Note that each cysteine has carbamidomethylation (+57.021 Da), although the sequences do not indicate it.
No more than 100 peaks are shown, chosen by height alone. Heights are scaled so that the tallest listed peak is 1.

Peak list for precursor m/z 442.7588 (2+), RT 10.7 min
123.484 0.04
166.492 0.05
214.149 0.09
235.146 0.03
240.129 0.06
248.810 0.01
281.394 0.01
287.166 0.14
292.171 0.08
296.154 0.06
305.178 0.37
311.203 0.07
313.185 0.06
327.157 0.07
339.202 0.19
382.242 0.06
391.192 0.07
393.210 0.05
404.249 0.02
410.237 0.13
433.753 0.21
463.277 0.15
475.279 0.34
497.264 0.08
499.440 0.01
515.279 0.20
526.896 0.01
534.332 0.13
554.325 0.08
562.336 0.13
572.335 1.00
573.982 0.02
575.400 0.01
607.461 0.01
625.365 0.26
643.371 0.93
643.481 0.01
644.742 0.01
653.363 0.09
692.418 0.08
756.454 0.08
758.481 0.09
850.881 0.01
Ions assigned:
- y(3) +ASK, 305.18
- y(4) +V, 404.25
- y(5) +A, 475.28
- y(6) +P, 572.34
- y(7) +A, 643.37
- y(8) +I, 756.45
- b(3) +QIA, 313.19
- b(4) +P, 410.24
- y(3)-H2O, 287.17
- y(6)-H2O, 554.33
- y(7)-H2O, 625.37
- b(3)-NH3, 296.15
- b(4)-NH3, 393.21
- b(6)-H2O, 562.34
- a(2), 214.15
- a(4), 382.24
- precursor-H2O++, 433.75
- APAV internal, 339.20
Interpretation: QIAPAVASK (0.99)
Formula: C39H69N11O12
Mass error: -10.9 ppm
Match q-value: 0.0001
Source protein: Kinesin motor domain-containing protein (PDIGIT_LOCUS701, A0A9W4XDF8)
Position in protein: 1172-1180
Taxon: Periconia digitata
Stretches of unproven order: A7-K9

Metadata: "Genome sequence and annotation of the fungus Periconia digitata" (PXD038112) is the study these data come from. The analysed material came from Periconia digitata. Recorded for this sample: strain: Y3 (CNCM I-4278); material: mycelium. Cleaved with trypsin. Instrument of acquisition: timsTOF Pro.